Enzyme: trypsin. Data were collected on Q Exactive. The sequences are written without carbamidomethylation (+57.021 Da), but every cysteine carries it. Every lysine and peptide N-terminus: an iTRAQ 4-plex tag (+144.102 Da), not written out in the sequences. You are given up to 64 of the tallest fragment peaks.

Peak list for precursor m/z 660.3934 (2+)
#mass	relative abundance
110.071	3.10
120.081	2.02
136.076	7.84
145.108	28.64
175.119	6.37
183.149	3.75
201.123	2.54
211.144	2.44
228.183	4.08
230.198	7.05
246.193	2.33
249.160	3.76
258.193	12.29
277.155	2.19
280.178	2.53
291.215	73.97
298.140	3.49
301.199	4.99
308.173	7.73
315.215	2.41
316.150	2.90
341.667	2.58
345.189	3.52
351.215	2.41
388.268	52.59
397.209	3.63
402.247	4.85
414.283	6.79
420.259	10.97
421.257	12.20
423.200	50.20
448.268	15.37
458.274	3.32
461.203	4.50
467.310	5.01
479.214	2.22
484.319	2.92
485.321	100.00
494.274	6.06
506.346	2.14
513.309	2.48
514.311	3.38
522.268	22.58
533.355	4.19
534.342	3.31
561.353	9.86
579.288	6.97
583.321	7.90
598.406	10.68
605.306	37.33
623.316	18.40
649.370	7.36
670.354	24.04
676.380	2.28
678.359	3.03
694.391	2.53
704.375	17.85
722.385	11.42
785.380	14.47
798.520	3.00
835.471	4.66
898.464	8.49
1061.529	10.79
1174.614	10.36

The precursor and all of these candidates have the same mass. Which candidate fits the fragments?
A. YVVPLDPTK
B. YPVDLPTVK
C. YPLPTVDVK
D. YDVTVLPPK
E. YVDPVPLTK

YDVTVLPPK (D). Compare the matched b and y ions: 2 for A, 2 for B, 2 for C, 11 for D and 4 for E.

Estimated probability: 99%
Peaks accounted for: 291.22 y1, 388.27 y2, 485.32 y3, 598.41 y4, 798.52 y6, 308.17 b1, 423.20 b2, 522.27 b3, 623.32 b4, 722.39 b5, 835.47 b6, 467.31 y3-H2O, 605.31 b4-H2O, 704.38 b5-H2O, 280.18 a1, 494.27 a3, 694.39 a5, 183.15 int. LP-CO, 201.12 int. VT, 211.14 int. LP, 298.14 int. DVT-H2O, 316.15 int. DVT, 136.08 immonium Y, 145.11 whole tag